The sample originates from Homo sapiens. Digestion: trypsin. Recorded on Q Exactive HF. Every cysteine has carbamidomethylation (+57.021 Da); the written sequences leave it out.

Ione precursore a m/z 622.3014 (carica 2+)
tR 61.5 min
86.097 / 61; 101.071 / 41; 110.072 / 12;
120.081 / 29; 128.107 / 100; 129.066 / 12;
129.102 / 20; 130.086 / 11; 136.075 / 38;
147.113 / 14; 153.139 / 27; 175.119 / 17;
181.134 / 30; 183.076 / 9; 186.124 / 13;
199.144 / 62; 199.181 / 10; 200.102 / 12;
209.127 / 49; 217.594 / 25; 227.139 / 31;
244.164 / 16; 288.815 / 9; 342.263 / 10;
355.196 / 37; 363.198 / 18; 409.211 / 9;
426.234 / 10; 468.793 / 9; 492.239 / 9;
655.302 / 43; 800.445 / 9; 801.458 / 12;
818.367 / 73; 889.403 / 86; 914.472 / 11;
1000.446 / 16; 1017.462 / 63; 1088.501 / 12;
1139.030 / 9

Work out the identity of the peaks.
imm. L/I at 86.097, imm. Q at 101.071, a1 at 128.107, imm. Y at 136.075, y1 at 175.119, a2 at 199.144, int. AQ at 200.102, b2-18 at 209.127, b2 at 227.139, b3 at 355.196, y3 at 363.198, b4-17 at 409.211, b4 at 426.234, y4 at 492.239, y5 at 655.302, y6 at 818.367, y7 at 889.403, y8 at 1017.462, y9 at 1088.501

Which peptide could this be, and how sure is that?
[+42.0106]-LAQAYYESTR
Match confidence: 85%
Also possible: n/a

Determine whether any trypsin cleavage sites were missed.
Count: 0.

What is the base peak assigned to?
Ion a1 is the peak at m/z 128.107: the first residue (L), charge 1+, minus CO.

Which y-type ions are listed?
y1, y3, y4, y5, y6, y7, y8 and y9.